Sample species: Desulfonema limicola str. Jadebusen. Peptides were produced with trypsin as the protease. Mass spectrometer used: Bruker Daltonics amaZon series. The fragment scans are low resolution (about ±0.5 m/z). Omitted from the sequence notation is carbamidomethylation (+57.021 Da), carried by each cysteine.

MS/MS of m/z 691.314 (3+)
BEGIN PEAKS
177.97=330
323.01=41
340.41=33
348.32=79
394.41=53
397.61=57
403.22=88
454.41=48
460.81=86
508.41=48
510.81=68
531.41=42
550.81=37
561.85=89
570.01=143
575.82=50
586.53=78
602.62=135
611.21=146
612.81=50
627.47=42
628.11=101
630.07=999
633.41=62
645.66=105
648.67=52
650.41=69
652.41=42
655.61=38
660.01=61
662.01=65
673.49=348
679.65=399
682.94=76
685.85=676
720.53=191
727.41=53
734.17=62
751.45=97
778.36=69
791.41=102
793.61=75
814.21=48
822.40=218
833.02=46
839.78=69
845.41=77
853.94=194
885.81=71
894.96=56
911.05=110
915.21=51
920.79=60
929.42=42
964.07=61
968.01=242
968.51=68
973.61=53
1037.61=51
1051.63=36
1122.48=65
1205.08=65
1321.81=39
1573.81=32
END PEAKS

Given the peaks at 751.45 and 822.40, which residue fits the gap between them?
The distance between the peaks is 70.95, which fits the residue mass of alanine (A), 71.04.

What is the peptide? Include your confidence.
HNNPCGAAQSDSLSDAYHK
Certainty: 99%

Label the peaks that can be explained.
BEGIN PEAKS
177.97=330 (?)
323.01=41 (?)
340.41=33 (?)
348.32=79 (b3-18)
394.41=53 (?)
397.61=57 (?)
403.22=88 (?)
454.41=48 (?)
460.81=86 (y8^2+)
508.41=48 (?)
510.81=68 (?)
531.41=42 (?)
550.81=37 (?)
561.85=89 (y10^2+)
570.01=143 (y16^3+)
575.82=50 (?)
586.53=78 (?)
602.62=135 (?)
611.21=146 (b12-18^2+)
612.81=50 (?)
627.47=42 (?)
628.11=101 (?)
630.07=999 (?)
633.41=62 (y5)
645.66=105 (y18^3+)
648.67=52 (?)
650.41=69 (?)
652.41=42 (?)
655.61=38 (?)
660.01=61 (?)
662.01=65 (?)
673.49=348 (?)
679.65=399 (?)
682.94=76 (?)
685.85=676 (?)
720.53=191 (y6 or b14^2+)
727.41=53 (?)
734.17=62 (?)
751.45=97 (b7)
778.36=69 (?)
791.41=102 (?)
793.61=75 (?)
814.21=48 (?)
822.40=218 (b8)
833.02=46 (?)
839.78=69 (?)
845.41=77 (?)
853.94=194 (y16^2+)
885.81=71 (?)
894.96=56 (b17^2+)
911.05=110 (y17^2+)
915.21=51 (?)
920.79=60 (?)
929.42=42 (?)
964.07=61 (?)
968.01=242 (y18^2+)
968.51=68 (?)
973.61=53 (?)
1037.61=51 (b10)
1051.63=36 (?)
1122.48=65 (y10)
1205.08=65 (?)
1321.81=39 (y12)
1573.81=32 (?)
END PEAKS

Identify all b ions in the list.
b7, b8, b10 and b17.